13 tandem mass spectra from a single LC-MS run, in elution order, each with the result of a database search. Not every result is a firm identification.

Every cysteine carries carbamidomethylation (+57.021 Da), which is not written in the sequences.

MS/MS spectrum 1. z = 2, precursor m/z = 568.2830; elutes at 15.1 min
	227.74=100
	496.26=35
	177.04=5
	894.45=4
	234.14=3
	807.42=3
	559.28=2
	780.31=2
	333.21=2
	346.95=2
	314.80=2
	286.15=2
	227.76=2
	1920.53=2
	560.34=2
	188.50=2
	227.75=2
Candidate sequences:
1) GSPSSTQSAVSK | 0.90
Theoretical neutral mass: 1134.5517 Da
Cleavages seen: 5 of 11
Fragment ions:
- y10++, 496.26
- y9, 894.45
- y2, 234.14
- y8, 807.42
- parent-H2O++, 559.28
- y3, 333.21

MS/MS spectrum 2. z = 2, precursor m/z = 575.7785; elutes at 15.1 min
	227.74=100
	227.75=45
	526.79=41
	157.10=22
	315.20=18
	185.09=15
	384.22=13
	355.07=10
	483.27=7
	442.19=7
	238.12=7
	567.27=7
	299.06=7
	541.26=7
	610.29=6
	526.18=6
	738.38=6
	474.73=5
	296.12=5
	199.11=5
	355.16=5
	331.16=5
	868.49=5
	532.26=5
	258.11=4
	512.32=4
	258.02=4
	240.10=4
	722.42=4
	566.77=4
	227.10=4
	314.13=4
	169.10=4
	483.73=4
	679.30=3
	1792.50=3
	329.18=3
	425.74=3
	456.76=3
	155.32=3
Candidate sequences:
1) SPEQVKS[Phospho]PAK | 0.99
Theoretical neutral mass: 1149.5431 Da
Cleavages seen: 6 of 9
Fragment ions:
- parent-H3PO4++, 526.79
- a2, 157.10
- y3, 315.20
- b2, 185.09
- y4-H3PO4, 384.22
- y9-H3PO4++, 483.27
- b4, 442.19
- b5, 541.26
- y5, 610.29
- b7-H3PO4, 738.38
- y8-H2O++, 474.73
- b3-H2O, 296.12
- PE-CO internal, 199.11
- PEQ internal, 355.16
- y8-H3PO4, 868.49
- y9++, 532.26
- EQ internal, 258.11
- y5-H3PO4, 512.32
- EQ-H2O internal, 240.10
- parent-H2O++, 566.77
- PE internal, 227.10
- b3, 314.13
- PA internal, 169.10
- y8++, 483.73

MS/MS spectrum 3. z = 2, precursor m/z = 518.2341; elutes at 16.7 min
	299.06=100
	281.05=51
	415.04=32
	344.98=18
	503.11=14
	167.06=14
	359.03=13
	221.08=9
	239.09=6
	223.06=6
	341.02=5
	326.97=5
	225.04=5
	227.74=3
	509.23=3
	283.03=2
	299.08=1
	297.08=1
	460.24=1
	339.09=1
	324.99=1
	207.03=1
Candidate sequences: none found

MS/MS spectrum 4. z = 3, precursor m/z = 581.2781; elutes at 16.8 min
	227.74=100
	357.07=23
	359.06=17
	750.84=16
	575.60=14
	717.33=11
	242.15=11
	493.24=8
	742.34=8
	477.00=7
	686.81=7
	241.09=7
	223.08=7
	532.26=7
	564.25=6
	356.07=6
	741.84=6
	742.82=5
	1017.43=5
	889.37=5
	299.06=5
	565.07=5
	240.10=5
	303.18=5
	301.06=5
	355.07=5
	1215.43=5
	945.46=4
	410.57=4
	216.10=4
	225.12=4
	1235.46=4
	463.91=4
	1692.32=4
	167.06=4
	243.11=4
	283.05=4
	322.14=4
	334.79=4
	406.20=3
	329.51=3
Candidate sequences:
1) LQQNLQQGN[Deamidated]HSSGSSR | 0.85
Theoretical neutral mass: 1740.8139 Da
Cleavages seen: 7 of 15
Fragment ions:
- y14++, 750.84
- parent-NH3+++, 575.60
- y7, 717.33
- b2, 242.15
- y5, 493.24
- y14-NH3++, 742.34
- y13++, 686.81
- y11-H2O++, 564.25
- y14-H2O++, 741.84
- y10, 1017.43
- y9, 889.37
- b2-NH3, 225.12
- y4, 406.20

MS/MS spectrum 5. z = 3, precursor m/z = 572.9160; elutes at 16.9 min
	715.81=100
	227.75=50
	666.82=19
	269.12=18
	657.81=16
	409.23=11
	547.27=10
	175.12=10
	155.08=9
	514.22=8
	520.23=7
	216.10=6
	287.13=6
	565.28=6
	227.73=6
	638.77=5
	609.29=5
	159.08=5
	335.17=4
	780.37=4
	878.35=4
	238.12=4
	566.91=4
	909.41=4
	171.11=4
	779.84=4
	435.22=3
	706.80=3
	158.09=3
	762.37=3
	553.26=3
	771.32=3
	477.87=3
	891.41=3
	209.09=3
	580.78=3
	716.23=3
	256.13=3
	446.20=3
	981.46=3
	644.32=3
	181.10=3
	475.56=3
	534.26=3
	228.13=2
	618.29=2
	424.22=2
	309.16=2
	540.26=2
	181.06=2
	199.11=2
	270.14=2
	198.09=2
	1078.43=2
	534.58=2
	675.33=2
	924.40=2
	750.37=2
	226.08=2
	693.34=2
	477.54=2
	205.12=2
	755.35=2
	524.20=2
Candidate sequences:
1) ASQPGPTAESQSS[Phospho]PHR | 0.85
2) ASQPGPTAESQS[Phospho]SPHR | 0.15
Theoretical neutral mass: 1715.7264 Da
Cleavages seen: 7 of 15
Fragment ions for the leading candidate:
- y13++, 715.81
- y13-H3PO4++, 666.82
- b3-H2O, 269.12
- y3, 409.23
- y1, 175.12
- PG internal, 155.08
- y14+++, 520.23
- SQ internal, 216.10
- b3, 287.13
- y5-H3PO4, 565.28
- y11++, 638.77
- b2, 159.08
- y7-H3PO4, 780.37
- y7, 878.35
- GPT-H2O internal, 238.12
- parent-H2O+++, 566.91
- y8-H3PO4, 909.41
- PT-CO internal, 171.11
- y14++, 779.84
- y13-H2O++, 706.80
- y1-NH3, 158.09
- PGPTAE internal, 553.26
- y14-NH3++, 771.32
- y13+++ 13C, 477.87
- GPT internal, 256.13
- PT-H2O internal, 181.10
- y12-H3PO4++, 618.29
- PGPTA internal, 424.22
- parent-H3PO4+++, 540.26
- PT internal, 199.11
- PTA internal, 270.14
- SQ-H2O internal, 198.09
- y9, 1078.43
- y6-H3PO4, 693.34
- y13+++, 477.54
- y3++, 205.12

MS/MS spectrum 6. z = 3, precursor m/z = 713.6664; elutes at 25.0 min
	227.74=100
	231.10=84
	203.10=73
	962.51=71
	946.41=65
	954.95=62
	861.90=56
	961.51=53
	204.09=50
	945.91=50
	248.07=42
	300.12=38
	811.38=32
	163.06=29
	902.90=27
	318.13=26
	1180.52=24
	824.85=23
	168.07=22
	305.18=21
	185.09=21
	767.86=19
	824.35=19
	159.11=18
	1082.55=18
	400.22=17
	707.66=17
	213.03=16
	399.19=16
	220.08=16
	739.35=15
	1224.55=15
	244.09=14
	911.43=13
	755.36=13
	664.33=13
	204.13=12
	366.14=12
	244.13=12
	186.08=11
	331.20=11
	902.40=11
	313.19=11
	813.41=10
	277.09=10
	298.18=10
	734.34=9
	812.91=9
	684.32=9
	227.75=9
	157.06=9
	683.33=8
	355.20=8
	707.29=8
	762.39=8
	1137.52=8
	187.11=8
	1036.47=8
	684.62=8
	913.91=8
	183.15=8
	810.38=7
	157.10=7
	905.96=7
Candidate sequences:
1) TESVTSGPLSPEGSPSKS[Phospho]PSK | 0.75
2) TESVTSGPLSPEGSPSKSPS[Phospho]K | 0.15
Fragment ions for the leading candidate:
- b2, 231.10
- a2, 203.10
- y19++, 954.95
- y17++, 861.90
- b3-H2O, 300.12
- y16++, 811.38
- b3, 318.13
- y11, 1180.52
- y15++, 767.86
- y11-H3PO4, 1082.55
- y4-H3PO4, 400.22
- parent-H2O+++, 707.66
- b4-H2O, 399.19
- y14++, 739.35
- y18++, 911.43
- y3, 331.20
- y3-H2O, 313.19
- y17-H3PO4++ 13C, 813.41
- PLS internal, 298.18
- y17-H3PO4++, 812.91
- SGPL internal, 355.20
- y16-H3PO4++, 762.39
- y7, 810.38
- y3-H2O++, 157.10
- y19-H3PO4++, 905.96

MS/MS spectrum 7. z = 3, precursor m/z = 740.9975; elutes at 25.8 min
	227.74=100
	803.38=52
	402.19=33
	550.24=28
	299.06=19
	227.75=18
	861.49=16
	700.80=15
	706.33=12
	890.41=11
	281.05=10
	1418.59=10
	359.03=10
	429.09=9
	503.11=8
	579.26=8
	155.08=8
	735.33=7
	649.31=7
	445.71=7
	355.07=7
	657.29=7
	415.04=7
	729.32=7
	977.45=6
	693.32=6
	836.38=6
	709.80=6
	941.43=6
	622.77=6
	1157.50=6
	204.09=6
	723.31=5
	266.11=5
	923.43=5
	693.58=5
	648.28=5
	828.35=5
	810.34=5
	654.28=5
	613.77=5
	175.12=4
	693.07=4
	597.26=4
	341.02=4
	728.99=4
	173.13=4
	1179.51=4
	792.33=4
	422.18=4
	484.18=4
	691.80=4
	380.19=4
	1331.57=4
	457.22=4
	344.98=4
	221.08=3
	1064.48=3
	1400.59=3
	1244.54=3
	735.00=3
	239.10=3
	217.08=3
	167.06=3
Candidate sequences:
1) SDSHGLGSSLTDSSSPGVGASCR | 0.99
Theoretical neutral mass: 2219.9713 Da
Cleavages seen: 15 of 22
Fragment ions:
- y8, 803.38
- y8++, 402.19
- y5, 550.24
- b15-H2O++, 700.80
- y7, 706.33
- y9, 890.41
- b15, 1418.59
- b12++, 579.26
- PG internal, 155.08
- parent-H2O+++ 13C, 735.33
- y6, 649.31
- y9++, 445.71
- b14-H2O++, 657.29
- y10, 977.45
- b18++, 836.38
- b15++, 709.80
- b10, 941.43
- b13++, 622.77
- b12, 1157.50
- b8-H2O, 723.31
- b10-H2O, 923.43
- b9, 828.35
- b9-H2O, 810.34
- b7, 654.28
- b13-H2O++, 613.77
- y1, 175.12
- b6, 597.26
- y12, 1179.51
- y3, 422.18
- b5, 484.18
- b14, 1331.57
- y11, 1064.48
- b15-H2O, 1400.59
- b13, 1244.54
- parent-H2O+++, 735.00
- TD internal, 217.08

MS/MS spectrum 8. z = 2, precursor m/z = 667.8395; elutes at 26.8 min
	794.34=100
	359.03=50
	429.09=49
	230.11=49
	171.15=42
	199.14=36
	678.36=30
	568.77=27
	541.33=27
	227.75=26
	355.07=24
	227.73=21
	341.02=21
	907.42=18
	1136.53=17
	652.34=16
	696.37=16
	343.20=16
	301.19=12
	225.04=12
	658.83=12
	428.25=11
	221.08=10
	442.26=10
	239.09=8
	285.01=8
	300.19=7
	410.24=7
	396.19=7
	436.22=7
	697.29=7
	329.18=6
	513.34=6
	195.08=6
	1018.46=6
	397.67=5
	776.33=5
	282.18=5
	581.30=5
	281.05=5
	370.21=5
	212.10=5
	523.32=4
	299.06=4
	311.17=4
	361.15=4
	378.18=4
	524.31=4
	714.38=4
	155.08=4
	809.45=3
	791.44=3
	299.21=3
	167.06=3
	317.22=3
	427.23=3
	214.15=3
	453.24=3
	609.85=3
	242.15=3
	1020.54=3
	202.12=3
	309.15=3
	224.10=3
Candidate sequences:
1) VVTQLPGATS[Phospho]PGK | 0.95
Theoretical neutral mass: 1333.6643 Da
Cleavages seen: 6 of 12
Fragment ions:
- y8, 794.34
- TQ internal, 230.11
- a2, 171.15
- b2, 199.14
- y11++, 568.77
- b5, 541.33
- y9, 907.42
- y11, 1136.53
- y8-H3PO4, 696.37
- TQL internal, 343.20
- y3, 301.19
- parent-H2O++, 658.83
- b4, 428.25
- VTQL internal, 442.26
- b3, 300.19
- b4-H2O, 410.24
- y7, 697.29
- VTQ internal, 329.18
- a5, 513.34
- y10-NH3, 1018.46
- y8++, 397.67
- y8-H2O, 776.33
- b3-H2O, 282.18
- y4-H3PO4, 370.21
- TQ-H2O internal, 212.10
- b5-H2O, 523.32
- VTQ-H2O internal, 311.17
- b5-NH3, 524.31
- PG internal, 155.08
- y9-H3PO4, 809.45
- QL-CO internal, 214.15
- QL internal, 242.15
- TQ-CO internal, 202.12

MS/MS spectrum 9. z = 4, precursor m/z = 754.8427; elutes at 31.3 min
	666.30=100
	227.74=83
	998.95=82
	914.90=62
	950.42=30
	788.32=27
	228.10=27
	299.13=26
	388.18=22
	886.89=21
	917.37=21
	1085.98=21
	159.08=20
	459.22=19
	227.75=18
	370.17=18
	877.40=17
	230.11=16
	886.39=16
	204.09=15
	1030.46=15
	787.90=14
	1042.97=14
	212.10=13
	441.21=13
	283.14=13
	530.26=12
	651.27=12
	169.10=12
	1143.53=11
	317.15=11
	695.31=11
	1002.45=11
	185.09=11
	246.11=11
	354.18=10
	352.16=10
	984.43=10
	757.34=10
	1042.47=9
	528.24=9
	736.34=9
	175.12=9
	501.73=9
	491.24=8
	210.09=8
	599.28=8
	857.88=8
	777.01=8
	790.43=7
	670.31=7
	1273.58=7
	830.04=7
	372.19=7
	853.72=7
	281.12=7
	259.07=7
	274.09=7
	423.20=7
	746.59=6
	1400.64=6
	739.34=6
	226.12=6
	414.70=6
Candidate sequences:
1) ASSAAAASASASSPAGGGGEAQELLEHCGVCR | 0.99
Theoretical neutral mass: 3015.3411 Da
Cleavages seen: 23 of 31
Fragment ions:
- y19+++, 666.30
- y19++, 998.95
- y17++, 914.90
- y18++, 950.42
- y6, 788.32
- b3-H2O, 228.10
- b4-H2O, 299.13
- b5, 388.18
- y16++ 13C, 886.89
- y7, 917.37
- y21++, 1085.98
- b2, 159.08
- b6, 459.22
- b5-H2O, 370.17
- y16-H2O++, 877.40
- SAA internal, 230.11
- y16++, 886.39
- y8, 1030.46
- y20++ 13C, 1042.97
- SAA-H2O internal, 212.10
- b6-H2O, 441.21
- PAGG internal, 283.14
- b7, 530.26
- y5, 651.27
- PA internal, 169.10
- y9, 1143.53
- b4, 317.15
- y20+++, 695.31
- b13-H2O, 1002.45
- SP internal, 185.09
- b3, 246.11
- b10-H2O, 757.34
- y20++, 1042.47
- y12++, 736.34
- y1, 175.12
- y4, 491.24
- b8-H2O, 599.28
- y15++, 857.88
- y23+++, 777.01
- b9-H2O, 670.31
- y11, 1400.64
- PAG internal, 226.12

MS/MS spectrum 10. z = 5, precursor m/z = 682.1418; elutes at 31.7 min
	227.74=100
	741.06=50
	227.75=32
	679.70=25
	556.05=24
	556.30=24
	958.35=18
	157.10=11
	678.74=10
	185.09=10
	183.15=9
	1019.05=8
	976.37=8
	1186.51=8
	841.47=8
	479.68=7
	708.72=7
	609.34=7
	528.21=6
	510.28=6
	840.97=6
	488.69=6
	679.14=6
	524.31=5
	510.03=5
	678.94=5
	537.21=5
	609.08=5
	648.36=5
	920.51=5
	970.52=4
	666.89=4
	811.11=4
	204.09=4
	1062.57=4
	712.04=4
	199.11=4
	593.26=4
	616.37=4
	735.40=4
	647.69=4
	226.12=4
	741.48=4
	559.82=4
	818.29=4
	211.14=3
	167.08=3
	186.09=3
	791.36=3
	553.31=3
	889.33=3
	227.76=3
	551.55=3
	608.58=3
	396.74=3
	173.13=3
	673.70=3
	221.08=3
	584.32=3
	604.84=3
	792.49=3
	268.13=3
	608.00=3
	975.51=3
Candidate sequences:
1) TPS[Phospho]PPEEASPLPSPTASPNHTLAPASPAPVRPR | 0.80
Fragment ions:
- y22+++, 741.06
- y20+++, 679.70
- b9-H2O, 958.35
- parent-NH3^5, 678.74
- y20++, 1019.05
- b9, 976.37
- b11, 1186.51
- y16++ 13C, 841.47
- y21+++, 708.72
- y16++, 840.97
- parent-NH3^5 13C2, 679.14
- y10++, 524.31
- parent-NH3^5 13C, 678.94
- y19++, 970.52
- y13++, 666.89
- y24+++, 811.11
- y21++, 1062.57
- b2, 199.11
- y12++, 616.37
- y11++, 559.82
- b7, 818.29
- b8-H3PO4, 791.36
- b8, 889.33
- y7++, 396.74
- y7, 792.49
- b3-H3PO4, 268.13

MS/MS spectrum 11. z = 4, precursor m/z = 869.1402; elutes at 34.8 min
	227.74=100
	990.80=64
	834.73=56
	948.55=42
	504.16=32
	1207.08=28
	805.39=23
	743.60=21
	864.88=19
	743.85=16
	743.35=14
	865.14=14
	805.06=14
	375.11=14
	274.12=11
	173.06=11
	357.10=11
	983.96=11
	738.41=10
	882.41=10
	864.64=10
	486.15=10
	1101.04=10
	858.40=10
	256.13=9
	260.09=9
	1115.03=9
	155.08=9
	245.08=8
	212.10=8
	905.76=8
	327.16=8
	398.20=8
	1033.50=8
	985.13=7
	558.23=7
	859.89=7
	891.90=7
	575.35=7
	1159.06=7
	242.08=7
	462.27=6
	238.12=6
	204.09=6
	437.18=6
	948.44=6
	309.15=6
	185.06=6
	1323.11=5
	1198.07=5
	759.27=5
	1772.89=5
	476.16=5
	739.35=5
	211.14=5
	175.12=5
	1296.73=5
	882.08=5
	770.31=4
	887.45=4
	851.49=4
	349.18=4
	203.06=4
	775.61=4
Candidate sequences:
1) DGSDEPGTAACPN[Deamidated]GSFHCTNTGYKPLYILSSR | 0.95
Theoretical neutral mass: 3472.5300 Da
Cleavages seen: 18 of 31
Fragment ions:
- y27+++, 990.80
- y8, 948.55
- b5, 504.16
- y21++, 1207.08
- y21+++ 13C, 805.39
- parent-NH3++++, 864.88
- parent-NH3++++ 13C, 865.14
- y21+++, 805.06
- b4, 375.11
- b2, 173.06
- b4-H2O, 357.10
- y6, 738.41
- y23+++ 13C, 882.41
- parent-H2O++++, 864.64
- b5-H2O, 486.15
- y19++, 1101.04
- y22+++, 858.40
- PGT internal, 256.13
- b3, 260.09
- PG internal, 155.08
- DE internal, 245.08
- y24+++, 905.76
- PGTA internal, 327.16
- PGTAA internal, 398.20
- PGTAAC internal, 558.23
- y5, 575.35
- b3-H2O, 242.08
- y4, 462.27
- PGT-H2O internal, 238.12
- SD-H2O internal, 185.06
- y21-H2O++, 1198.07
- b8, 759.27
- y15, 1772.89
- a5, 476.16
- PL internal, 211.14
- y1, 175.12
- y11, 1296.73
- y23+++, 882.08
- y7, 851.49
- y3, 349.18
- SD internal, 203.06

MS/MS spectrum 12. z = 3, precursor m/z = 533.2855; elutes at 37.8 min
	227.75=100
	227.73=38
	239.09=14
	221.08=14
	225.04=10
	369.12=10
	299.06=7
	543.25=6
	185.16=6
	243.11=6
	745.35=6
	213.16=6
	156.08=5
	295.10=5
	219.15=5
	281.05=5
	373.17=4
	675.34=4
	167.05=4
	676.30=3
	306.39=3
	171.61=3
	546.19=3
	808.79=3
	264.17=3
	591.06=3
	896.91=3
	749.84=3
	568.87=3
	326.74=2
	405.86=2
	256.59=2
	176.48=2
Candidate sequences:
1) IVEIVDAITTTAQSH | 0.75
Fragment ions:
- y5, 543.25
- a2, 185.16
- y2, 243.11
- y7, 745.35
- b2, 213.16
- y1, 156.08
- y7++, 373.17

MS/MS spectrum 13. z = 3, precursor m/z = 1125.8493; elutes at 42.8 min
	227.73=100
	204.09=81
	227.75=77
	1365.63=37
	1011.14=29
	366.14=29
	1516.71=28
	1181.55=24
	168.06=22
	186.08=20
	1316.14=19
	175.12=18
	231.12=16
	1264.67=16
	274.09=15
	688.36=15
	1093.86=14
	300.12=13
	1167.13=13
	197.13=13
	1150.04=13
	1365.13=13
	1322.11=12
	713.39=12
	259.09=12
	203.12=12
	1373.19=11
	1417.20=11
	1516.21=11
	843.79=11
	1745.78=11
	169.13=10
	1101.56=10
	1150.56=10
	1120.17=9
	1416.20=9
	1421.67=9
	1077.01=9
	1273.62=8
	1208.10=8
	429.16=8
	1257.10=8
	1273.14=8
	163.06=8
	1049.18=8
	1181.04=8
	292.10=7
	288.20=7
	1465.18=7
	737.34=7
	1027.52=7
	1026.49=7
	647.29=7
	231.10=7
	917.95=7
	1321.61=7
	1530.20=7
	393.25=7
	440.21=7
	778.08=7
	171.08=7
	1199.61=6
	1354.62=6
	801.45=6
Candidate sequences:
1) STEESLSEDVFTESELS[Phospho]PIREELPSSELR | 0.75
Fragment ions:
- y23++ 13C, 1365.63
- y23-H3PO4++, 1316.14
- y1, 175.12
- y6, 688.36
- b3-H2O, 300.12
- y19++, 1150.04
- y23++, 1365.13
- y22++ 13C, 1322.11
- y12++, 713.39
- parent-NH3+++, 1120.17
- y25-H3PO4++, 1416.20
- y24++, 1421.67
- y21-H3PO4++, 1208.10
- b4-H2O, 429.16
- y21++, 1257.10
- y2, 288.20
- y25++, 1465.18
- y18-H3PO4++, 1027.52
- b6, 647.29
- y15++, 917.95
- y22++, 1321.61
- b2-H2O, 171.08
- y7, 801.45

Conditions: The digest was prepared with trypsin. Fragmentation type: HCD.